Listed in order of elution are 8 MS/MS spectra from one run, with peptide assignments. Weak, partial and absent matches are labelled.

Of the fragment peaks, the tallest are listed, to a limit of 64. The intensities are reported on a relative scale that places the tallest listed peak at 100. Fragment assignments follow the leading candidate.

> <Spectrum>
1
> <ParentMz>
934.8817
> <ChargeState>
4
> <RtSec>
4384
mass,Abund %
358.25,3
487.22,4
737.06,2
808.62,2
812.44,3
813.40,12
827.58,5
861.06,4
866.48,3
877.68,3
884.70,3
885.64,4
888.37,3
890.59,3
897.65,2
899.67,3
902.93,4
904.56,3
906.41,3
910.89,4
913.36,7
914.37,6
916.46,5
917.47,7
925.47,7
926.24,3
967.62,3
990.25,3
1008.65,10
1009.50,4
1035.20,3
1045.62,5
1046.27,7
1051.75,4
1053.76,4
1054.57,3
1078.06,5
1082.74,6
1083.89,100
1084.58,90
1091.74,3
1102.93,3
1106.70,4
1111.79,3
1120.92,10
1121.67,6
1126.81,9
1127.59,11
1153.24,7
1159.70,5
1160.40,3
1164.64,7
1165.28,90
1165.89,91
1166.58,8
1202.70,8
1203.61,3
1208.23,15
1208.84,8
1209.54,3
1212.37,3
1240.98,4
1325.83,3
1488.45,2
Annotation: y23^2 (1325.83); y26^3 +DEE (1008.65); y28^3 +PE (1083.89); y30^3 +DE (1165.28); y31^3 +E (1208.23); b3 +IED (358.25); b4 +E (487.22); b19^2 (1106.70); y29-H2O^3 (1120.92); y29^3 or b20-NH3^2 (1126.81)
Sequences that fit:
1. IEDEPEDEEAVEEDKPEEVGDEDEDDKESEEK at M+1, strong, 90%
Residues the ladder does not order: P5-E6, D7-E9, A10-V19, G20-K32

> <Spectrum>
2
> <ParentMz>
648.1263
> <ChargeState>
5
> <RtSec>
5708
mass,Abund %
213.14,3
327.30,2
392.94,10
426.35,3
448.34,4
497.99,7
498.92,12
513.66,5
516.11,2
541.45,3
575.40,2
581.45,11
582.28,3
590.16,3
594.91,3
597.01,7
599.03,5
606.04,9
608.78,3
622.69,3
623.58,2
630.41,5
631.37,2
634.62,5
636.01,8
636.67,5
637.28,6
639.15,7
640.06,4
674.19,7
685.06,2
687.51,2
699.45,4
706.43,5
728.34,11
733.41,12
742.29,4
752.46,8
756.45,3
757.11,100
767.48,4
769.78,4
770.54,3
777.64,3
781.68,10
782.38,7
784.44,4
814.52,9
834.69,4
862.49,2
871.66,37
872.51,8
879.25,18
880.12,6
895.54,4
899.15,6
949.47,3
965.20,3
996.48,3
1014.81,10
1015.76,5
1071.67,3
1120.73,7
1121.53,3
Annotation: y6 (687.51); y7 +P (784.44); y7^2 (392.94); y9 +PD (996.48); y9^2 (498.92); b2 +IV (213.14); b18^2 (1014.81); b20^2 +LV (1120.73); y14-H2O^2 (781.68)
Sequences that fit:
1. IVDSEATKPDGWLEDENKLVPDPDAEKPK at M+1, strong, 85%
2. something unlisted, very weak, 15%
Residues the ladder does not order: I1-V2, D3-K18, L19-V20, P21-D22, D24-K29

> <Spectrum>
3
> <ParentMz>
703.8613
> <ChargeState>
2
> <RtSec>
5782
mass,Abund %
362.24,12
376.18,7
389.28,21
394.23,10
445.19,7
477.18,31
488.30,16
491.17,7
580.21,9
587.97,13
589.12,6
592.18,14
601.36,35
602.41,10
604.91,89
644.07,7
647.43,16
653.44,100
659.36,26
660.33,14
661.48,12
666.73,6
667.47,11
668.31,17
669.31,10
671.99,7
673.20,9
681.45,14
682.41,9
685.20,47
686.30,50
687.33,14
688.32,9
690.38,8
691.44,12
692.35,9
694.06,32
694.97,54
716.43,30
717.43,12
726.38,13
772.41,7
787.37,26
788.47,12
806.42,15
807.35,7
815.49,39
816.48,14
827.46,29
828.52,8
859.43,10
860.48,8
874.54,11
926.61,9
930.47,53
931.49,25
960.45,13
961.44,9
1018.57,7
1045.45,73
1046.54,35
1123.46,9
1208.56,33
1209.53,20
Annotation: y3 +TIR (389.28); y4 +V (488.30); y5 +L (601.36); y6 +D (716.43); y7 +V (815.49); y8 +D (930.47); y9 +N(deam) (1045.45); y10 +Y (1208.56); y10^2 (604.91); y11^2 +P (653.44); b3 +TPY (362.24); b4 +N(deam) (477.18); b5 +D (592.18); b7 +VD (806.42); b9 +LV (1018.57); b6-H2O (673.20); p-H2O^2 (694.97); y5 M+1 (602.41); y6 M+1 (717.43); b7 M+1 (807.35); y7 M+1 (816.48); y8 M+1 (931.49); y9 M+1 (1046.54); y10 M+1 (1209.53)
Sequences that fit:
1. TPYN(deam)DVDLVTIR, very strong, 99%
Error: -0.6 ppm
Residues the ladder does not order: T10-R12

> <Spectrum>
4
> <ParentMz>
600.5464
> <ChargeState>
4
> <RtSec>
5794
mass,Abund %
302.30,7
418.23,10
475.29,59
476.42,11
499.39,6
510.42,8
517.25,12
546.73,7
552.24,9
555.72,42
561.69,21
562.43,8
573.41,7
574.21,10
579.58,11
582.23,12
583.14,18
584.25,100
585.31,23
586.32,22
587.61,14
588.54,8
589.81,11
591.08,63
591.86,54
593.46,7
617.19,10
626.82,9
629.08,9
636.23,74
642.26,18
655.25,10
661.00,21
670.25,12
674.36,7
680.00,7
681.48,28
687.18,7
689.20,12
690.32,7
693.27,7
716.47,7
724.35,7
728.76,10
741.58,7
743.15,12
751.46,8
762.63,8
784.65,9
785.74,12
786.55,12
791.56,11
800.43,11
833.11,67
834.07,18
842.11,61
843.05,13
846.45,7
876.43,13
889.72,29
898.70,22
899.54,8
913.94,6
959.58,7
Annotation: y3 +GWR (418.23); y4 +G (475.29); y5^2 +Q (302.30); y6 +I (716.47); y10^2 (584.25); b10^2 (617.19); b11^2 +E (681.48); b13^2 +YG (791.56); b14^2 +T (842.11); b15^2 +I (898.70); b16^3 +Q (642.26); y13-H2O^2 (724.35); b14-H2O^2 (833.11); b6-H2O or y7-NH3 (800.43); y4 M+1 (476.42)
Sequences that fit:
1. KWNEFLDKGNEYGTIQGGWR at M+1, very strong, 98%
Residues the ladder does not order: K1-N10, Y12-G13, G18-R20

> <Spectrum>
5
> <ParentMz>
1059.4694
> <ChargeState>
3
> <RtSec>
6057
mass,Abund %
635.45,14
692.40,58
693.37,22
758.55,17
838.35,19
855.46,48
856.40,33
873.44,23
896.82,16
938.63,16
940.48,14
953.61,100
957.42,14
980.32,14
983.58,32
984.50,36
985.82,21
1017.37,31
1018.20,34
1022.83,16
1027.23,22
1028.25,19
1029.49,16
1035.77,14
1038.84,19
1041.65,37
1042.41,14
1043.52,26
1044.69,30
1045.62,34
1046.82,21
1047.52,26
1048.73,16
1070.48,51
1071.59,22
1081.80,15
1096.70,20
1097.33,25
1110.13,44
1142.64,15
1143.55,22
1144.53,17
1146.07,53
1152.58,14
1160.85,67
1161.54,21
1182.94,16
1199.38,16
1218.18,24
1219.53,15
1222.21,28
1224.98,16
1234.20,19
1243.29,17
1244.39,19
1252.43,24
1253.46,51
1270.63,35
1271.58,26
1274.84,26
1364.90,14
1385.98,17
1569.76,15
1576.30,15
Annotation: y6 (635.45); y7 +G (692.40); y8 +Y (855.46); y10 +GA (983.58); y11 +S (1070.48); y20^2 (953.61); y21^2 +Q (1017.37); y23^2 +GA (1081.80); y24^2 +G (1110.13); y27^2 +GQT (1253.46); b8 (957.42); b11 +GGA (1142.64); b12 +Q (1270.63); b16 (1569.76); b22^2 (1097.33); a10 (1043.52); b7-H2O or y8-NH3 (838.35); y25^2 or b24^2 (1160.85); y7 M+1 (693.37); y11 M+1 (1071.59); b12 M+1 (1271.58)
Sequences that fit:
1. QYDTYGQTGGAQGGGQGFQGFSGAYGGQAGFR at M+1, moderate, 65%
2. QYDTYGQTGGAQGGGQGFQ(deam)GFSGAYGGQAGFR, very weak, 15%
3. QYDTYGQTGGAQGGGQ(deam)GFQGFSGAYGGQAGFR, very weak, 10%

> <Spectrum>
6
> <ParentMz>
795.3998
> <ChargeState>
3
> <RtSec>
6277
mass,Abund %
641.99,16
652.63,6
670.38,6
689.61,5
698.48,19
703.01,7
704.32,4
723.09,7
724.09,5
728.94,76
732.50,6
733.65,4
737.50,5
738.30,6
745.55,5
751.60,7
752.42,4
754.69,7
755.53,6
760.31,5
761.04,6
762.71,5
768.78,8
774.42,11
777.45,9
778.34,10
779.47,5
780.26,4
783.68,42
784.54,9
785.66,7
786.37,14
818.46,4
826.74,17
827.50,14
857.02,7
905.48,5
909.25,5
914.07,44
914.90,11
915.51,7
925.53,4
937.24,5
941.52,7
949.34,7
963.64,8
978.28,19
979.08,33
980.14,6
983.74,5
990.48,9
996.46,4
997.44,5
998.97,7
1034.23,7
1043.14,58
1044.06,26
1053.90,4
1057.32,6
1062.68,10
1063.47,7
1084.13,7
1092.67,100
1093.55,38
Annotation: y6 (670.38); y9 +DGV (941.52); y12^2 +NNL (641.99); y13^2 +L (698.48); y15^2 +GL (783.68); y17^2 +C(pam)S (914.07); y19^2 +EE (1043.14); y20^2 +V (1092.67); y20^3 (728.94); y15-H2O^2 (774.42); y16^2 or y8 (826.74)
Sequences that fit:
1. TVVEEC(pam)SGLLNNLDGVTTVHGR, strong, 85%
2. something unlisted, very weak, 15%
Error: -1.1 ppm
Residues the ladder does not order: T1-V2, C6-S7, G8-L9, N11-L13, D14-V16, T17-R22

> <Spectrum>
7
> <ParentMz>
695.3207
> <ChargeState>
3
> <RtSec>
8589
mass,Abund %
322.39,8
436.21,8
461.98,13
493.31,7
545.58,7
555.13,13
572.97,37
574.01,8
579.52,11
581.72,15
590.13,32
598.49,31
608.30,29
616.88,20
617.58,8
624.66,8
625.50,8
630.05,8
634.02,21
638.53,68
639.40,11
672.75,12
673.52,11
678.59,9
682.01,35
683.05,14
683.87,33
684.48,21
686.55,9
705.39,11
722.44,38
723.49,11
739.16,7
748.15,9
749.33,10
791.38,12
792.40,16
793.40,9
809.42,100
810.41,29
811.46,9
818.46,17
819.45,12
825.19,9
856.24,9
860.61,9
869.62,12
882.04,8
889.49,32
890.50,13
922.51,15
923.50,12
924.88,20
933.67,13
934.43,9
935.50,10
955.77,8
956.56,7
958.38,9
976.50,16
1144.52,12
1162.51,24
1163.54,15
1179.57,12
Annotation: y2 +FR (322.39); y3 +N (436.21); y4 +G (493.31); y5 +N(deam) (608.30); y6 +N (722.44); y7 +S (809.42); y8 +L (922.51); y8^2 (461.98); y9^2 +W (555.13); y10^2 +S (598.49); y11^2 +A (634.02); y13^2 +DL (748.15); y15^2 +DQ (869.62); y16^2 +Q (933.67); b6 (705.39); b7 +L (818.46); b8 +A (889.49); b9 +S (976.50); b10 +W (1162.51); b11^2 +L (638.53); b12^2 +S (682.01); b15^2 +NN(deam)G (825.19); b16^2 +N (882.04); b17^2 +F (955.77); y7-H2O (791.38); y7-NH3 (792.40); b10-H2O (1144.52); b10-H2O^2 (572.97); y6 M+1 (723.49); y7-NH3 M+1 (793.40); y7 M+1 (810.41); b8 M+1 (890.50); b10 M+1 (1163.54)
Sequences that fit:
1. AFQDQDLASWLSNN(deam)GNFR, strong, 95%
Error: +0.4 ppm
Residues the ladder does not order: A1-F2, D4-Q5

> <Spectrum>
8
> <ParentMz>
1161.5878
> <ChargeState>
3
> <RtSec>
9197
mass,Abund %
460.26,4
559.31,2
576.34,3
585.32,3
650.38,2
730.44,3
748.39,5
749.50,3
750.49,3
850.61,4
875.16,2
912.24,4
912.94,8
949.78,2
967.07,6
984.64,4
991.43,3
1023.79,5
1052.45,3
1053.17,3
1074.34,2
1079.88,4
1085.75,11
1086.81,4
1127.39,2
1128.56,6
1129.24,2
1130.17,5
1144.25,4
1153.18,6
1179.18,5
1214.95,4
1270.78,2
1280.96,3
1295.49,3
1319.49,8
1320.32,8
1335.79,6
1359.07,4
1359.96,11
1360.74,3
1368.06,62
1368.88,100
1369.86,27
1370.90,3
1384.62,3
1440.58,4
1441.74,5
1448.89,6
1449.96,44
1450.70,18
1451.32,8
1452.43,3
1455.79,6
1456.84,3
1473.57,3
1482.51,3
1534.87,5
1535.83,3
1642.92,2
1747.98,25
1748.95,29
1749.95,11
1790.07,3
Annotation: y6 (750.49); y8 +KL (991.43); y19^2 (1128.56); y20^2 +T (1179.18); y23^2 +PIA (1319.49); y24^2 +P (1368.06); y25^2 +Y (1449.96); y27^2 +GI (1534.87); y29^3 +VS (1085.75); b6 (585.32); b7 +Y (748.39); b27^2 (1482.51); b7-H2O (730.44); b7 M+1 (749.50)
Sequences that fit:
1. LDVSGIYPPIATPFN(deam)KDESIAFDKLTENMQK, weak, 50%
2. LDVSGIYPPIATPFNKDESIAFDKLTEN(deam)MQK, very weak, 10%
3. LDVSGIYPPIATPFNKDESIAFDKLTENMQ(deam)K, very weak, 5%
4. something unlisted, very weak, 35%

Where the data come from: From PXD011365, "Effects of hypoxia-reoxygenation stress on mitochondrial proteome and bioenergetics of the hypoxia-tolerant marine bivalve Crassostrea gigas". Biological source: Magallana gigas. Sample conditions: material: gill mitochondria; extract: phosphoprotein-enriched mitochondrial proteins. enzyme=trypsin. Fragmented using CID. Expect fragment mass errors of up to 0.5 m/z.